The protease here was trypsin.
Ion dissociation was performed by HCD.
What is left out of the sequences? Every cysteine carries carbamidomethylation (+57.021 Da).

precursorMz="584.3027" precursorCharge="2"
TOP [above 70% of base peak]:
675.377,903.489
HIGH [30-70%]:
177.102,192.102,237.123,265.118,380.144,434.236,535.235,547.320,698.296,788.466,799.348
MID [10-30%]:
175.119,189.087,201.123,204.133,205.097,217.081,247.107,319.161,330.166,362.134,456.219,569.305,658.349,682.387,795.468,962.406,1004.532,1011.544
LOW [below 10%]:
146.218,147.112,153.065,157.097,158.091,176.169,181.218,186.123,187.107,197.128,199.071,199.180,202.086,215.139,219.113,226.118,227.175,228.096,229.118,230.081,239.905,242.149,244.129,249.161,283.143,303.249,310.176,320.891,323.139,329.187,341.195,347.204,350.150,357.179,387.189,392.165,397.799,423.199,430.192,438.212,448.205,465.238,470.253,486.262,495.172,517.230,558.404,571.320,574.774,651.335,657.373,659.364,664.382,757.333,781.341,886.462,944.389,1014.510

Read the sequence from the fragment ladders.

The precursor m/z of 584.3027 at charge 2+ translates to a neutral mass of 1166.591 Da.

y ions: C-terminus first, starting mass water plus a proton (19.018):
y1 175.119: +156.101 = R
y3 347.204: +172.085 = a gap consistent with A + T
y4 434.236: +87.032 = S
y5 547.320: +113.084 = L/I
y6 675.377: +128.057 = Q
y7 788.466: +113.089 = L/I
y8 903.489: +115.023 = D
y9 1004.532: +101.043 = T
From the last y ion up to MH+: 163.07 = Y

b ladder, read from the N-terminal end, beginning with a proton (1.007):
b2 265.118: +264.111 = a gap consistent with T + Y
b3 380.144: +115.026 = D

The steps fix YTDLQLS[gap 172.085]R, where a mass stands for residues that they leave open. L = Leu or Ile.

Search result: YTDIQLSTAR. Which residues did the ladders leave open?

172.085 Da is TA, whose residues add up to 172.085.
Total: 1166.593 Da calculated, 1166.591 Da from the precursor.

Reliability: near certain, 99%
Ions assigned:
175.119 y1
347.204 y3
434.236 y4
547.320 y5
675.377 y6
788.466 y7
903.489 y8
1004.532 y9
265.118 b2
380.144 b3
158.091 y1-17
657.373 y6-18
658.349 y6-17
329.187 y6-18(2+)
886.462 y8-17
247.107 b2-18
362.134 b3-18
237.123 a2
189.087 int. ST
199.071 int. TD-18
201.123 int. LS
217.081 int. TD
229.118 int. DI
242.149 int. IQ
330.166 int. TDI
357.179 int. DIQ